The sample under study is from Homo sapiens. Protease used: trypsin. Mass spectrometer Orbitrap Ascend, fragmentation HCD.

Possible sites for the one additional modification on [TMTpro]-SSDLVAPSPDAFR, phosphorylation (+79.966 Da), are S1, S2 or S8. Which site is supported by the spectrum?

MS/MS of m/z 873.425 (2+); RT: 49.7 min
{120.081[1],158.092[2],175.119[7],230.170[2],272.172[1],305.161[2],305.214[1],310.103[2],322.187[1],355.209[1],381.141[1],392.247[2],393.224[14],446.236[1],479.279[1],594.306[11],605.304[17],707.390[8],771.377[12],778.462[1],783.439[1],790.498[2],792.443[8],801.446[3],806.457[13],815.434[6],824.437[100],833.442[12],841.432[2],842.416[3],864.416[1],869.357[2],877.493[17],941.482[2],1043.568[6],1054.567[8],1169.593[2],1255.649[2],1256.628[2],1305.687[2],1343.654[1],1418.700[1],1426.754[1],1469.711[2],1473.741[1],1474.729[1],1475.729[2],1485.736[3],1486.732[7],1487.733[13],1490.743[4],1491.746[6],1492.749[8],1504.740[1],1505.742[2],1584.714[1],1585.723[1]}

The site is S8, and the peptide is written [TMTpro]-SSDLVAPS[Phospho]PDAFR. b4 at 707.390, b5 at 806.457 and b6 at 877.493 can be explained by S8 but not by S2. What is seen for b4 at 707.390, b5 at 806.457 and b6 at 877.493 fits S8 and does not fit S1.

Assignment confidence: 99%
Fragment assignments: y1 = 175.119; y2 = 322.187; y3 = 393.224; y5 = 605.304; y7 = 869.357; b1 = 392.247; b2 = 479.279; b3 = 594.306; b4 = 707.390; b5 = 806.457; b6 = 877.493; y1-17 = 158.092; y2-17 = 305.161; y7-98 = 771.377; y8-98 = 842.416; y9-98 = 941.482; y10-98 = 1054.567; y11-98 = 1169.593; y12-98 = 1256.628; b8-98 = 1043.568; b10-98 = 1255.649; b12-98 = 1473.741; a5 = 778.462; precursor-98^2+ = 824.437; precursor-18^2+ = 864.416; immonium F = 120.081; intact tag = 305.214